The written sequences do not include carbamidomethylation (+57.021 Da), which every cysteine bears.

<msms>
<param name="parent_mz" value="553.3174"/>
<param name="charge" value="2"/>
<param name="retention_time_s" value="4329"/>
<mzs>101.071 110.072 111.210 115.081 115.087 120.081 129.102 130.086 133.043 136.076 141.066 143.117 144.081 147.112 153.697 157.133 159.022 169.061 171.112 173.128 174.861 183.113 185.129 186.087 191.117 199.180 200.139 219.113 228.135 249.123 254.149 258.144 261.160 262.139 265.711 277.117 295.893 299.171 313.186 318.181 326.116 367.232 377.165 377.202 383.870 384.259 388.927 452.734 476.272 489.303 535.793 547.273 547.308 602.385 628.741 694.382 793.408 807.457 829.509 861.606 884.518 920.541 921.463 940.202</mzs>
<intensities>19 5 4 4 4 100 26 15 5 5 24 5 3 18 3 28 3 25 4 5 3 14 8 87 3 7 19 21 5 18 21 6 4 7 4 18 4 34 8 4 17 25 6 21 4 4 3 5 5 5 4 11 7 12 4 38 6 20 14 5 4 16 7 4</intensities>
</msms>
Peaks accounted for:
147.112 y1
377.202 y3
476.272 y4
547.308 y5
694.382 y6
807.457 y7
920.541 y8
186.087 b2
299.171 b3
129.102 y1-H2O
130.086 y1-NH3
258.144 y2-H2O
169.061 b2-NH3
143.117 int. AV-CO
171.112 int. AV
191.117 int. FA-CO
200.139 int. NL-CO
219.113 int. FA
228.135 int. NL
261.160 int. IF
318.181 int. FAV
120.081 imm F
Peptide matches:
  ANLIFAVTEK, 99%
Modifications: none
Intensity explained: 57%
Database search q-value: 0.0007
Taxon: Brugia malayi

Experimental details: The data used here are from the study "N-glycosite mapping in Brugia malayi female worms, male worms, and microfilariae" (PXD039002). Species of origin: Brugia malayi. Sample conditions: material: whole worms; time: adult female; treatment: PNGase F deglycosylation in 18O water; extract: total tryptic peptides (no enrichment). The digestion used trypsin. The peptide ions were fragmented by HCD; the mass spectrometer was Q Exactive.